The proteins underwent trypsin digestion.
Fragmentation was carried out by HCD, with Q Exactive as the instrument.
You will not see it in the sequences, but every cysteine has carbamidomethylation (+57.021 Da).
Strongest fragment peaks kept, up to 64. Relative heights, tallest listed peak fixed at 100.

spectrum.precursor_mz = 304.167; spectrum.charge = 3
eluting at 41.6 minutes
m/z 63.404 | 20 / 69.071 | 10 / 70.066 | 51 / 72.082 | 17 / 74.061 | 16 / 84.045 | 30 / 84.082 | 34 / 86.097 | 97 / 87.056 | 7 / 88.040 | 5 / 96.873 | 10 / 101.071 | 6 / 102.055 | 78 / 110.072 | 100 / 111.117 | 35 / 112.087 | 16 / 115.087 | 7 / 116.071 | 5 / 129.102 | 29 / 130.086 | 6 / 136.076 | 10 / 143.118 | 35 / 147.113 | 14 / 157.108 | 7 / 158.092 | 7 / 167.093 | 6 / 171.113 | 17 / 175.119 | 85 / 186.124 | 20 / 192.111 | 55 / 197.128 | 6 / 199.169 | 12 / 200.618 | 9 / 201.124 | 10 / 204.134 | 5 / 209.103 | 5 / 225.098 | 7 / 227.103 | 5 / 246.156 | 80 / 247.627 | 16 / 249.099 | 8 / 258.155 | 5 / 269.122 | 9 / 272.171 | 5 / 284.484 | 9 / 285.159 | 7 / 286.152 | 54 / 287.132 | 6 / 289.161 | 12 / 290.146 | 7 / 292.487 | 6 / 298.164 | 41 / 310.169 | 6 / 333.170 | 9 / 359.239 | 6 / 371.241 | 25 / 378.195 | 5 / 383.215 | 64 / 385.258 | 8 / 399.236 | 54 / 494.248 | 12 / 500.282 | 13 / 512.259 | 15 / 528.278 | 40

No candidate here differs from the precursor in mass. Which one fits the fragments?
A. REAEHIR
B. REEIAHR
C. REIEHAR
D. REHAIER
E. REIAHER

Best fit: C
b and y ions matched to peaks: 2 for A, 5 for B, 9 for C, 4 for D and 4 for E.

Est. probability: 0.99
Ions assigned:
84.045,Imm-E-H2O
86.097,Imm-L/I
102.055,Imm-E
110.072,Imm-H
112.087,Imm-R-NH3
157.108,y1-H2O
158.092,y1-NH3
175.119,y1
192.111,y3 2+
209.103,int HA
246.156,y2
247.627,y4-H2O 2+
258.155,a2
269.122,b2-NH3
286.152,b2
298.164,precursor-H2O 3+
333.170,b5 2+
371.241,a3
383.215,y3
399.236,b3
494.248,y4-H2O
500.282,a4
512.259,y4
528.278,b4